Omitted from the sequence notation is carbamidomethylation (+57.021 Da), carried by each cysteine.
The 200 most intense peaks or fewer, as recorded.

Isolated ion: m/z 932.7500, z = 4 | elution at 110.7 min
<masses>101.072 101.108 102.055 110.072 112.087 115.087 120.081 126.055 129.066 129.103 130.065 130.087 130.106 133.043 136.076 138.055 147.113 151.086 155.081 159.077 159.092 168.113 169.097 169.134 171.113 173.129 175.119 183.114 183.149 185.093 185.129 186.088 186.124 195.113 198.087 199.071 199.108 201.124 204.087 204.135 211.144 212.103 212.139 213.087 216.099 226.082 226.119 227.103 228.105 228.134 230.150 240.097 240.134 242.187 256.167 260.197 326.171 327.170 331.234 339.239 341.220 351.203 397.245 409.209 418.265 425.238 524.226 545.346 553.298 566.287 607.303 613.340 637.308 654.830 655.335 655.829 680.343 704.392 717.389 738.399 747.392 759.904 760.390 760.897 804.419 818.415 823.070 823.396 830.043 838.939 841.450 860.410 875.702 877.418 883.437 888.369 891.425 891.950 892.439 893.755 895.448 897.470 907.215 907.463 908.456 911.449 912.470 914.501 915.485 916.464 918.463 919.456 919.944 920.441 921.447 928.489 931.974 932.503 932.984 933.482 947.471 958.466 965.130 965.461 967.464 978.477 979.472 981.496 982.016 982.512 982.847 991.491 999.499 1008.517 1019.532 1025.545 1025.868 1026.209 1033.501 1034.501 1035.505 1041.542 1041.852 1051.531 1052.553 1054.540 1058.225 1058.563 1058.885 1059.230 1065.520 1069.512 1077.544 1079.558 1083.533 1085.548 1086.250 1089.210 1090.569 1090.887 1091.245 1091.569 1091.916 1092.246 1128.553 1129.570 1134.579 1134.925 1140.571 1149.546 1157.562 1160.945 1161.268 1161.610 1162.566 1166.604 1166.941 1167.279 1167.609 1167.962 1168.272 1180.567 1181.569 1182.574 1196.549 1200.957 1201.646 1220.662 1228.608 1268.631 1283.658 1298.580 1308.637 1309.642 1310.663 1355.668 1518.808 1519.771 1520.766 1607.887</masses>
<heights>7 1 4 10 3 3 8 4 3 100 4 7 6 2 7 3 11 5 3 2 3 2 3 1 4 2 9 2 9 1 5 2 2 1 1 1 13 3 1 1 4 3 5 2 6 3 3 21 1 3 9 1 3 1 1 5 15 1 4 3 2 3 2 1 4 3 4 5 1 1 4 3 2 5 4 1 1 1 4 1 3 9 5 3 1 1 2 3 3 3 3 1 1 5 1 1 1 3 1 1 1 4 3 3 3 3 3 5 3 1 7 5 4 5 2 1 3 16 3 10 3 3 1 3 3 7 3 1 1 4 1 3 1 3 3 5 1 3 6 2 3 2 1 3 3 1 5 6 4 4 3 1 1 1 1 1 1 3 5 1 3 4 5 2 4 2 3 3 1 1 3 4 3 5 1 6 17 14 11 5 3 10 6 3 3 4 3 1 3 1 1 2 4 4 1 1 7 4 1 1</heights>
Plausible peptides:
  KTPEVVQSTRPIIEGSISQGTPIKFDNNSGQSAIK selected as M+1 0.90
Elemental formula: C161H268N46O55
Monoisotopic mass: 3725.9588 Da
From protein: Nuclear receptor corepressor 1 (NCOR1, O75376)
Protein positions: 1366-1400
Organism: Homo sapiens
Residues whose order the peaks leave open: K1-T2, P3-E4, V6-Q7, S8-Q19, G20-T21, P22-I23, N28-Q31
Fragment assignments: {"129.10": "y1-H2O", "1166.94": "y33^3+ M+1", "932.50": "precursor^4+", "326.17": "internal PEV", "1167.28": "y33^3+ M+2", "1167.61": "y33^3+ M+3", "147.11": "y1", "1180.57": "y11", "230.15": "b2", "759.90": "y14^2+", "120.08": "immonium F", "130.09": "y1-NH3", "1518.81": "y14", "101.07": "immonium Q", "918.46": "y9", "130.11": "y1-H2O M+1", "1166.60": "y33^3+", "1058.56": "y30^3+ M+1", "1033.50": "y10", "1181.57": "y11 M+1", "212.14": "b2-H2O", "1058.23": "y30^3+", "654.83": "y12^2+", "260.20": "y2", "1309.64": "y12 M+1", "331.23": "y3", "102.06": "immonium E", "418.27": "y4", "1308.64": "y12", "982.51": "y28^3+", "655.34": "y12^2+ M+1", "1091.25": "y31^3+", "425.24": "internal PEVV", "838.94": "y16^2+", "201.12": "y4-NH3^2+", "339.24": "internal PIK", "1201.65": "b23-NH3^2+", "1182.57": "y11 M+2", "1035.51": "y10 M+2", "112.09": "immonium R-NH3", "1034.50": "y10 M+1", "982.85": "y28^3+ M+1", "1162.57": "y11-H2O", "242.19": "y2-H2O", "101.11": "a1", "804.42": "y8", "553.30": "internal PEVVQ"}

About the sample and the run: Taxon: Homo sapiens. Experimental condition: material: peripheral blood mononuclear cells; treatment: inflammatory stimulation; extract: nuclear proteins; method: Q Exactive LC-MS/MS. Proteins were proteolysed with trypsin. The method of fragmentation was HCD.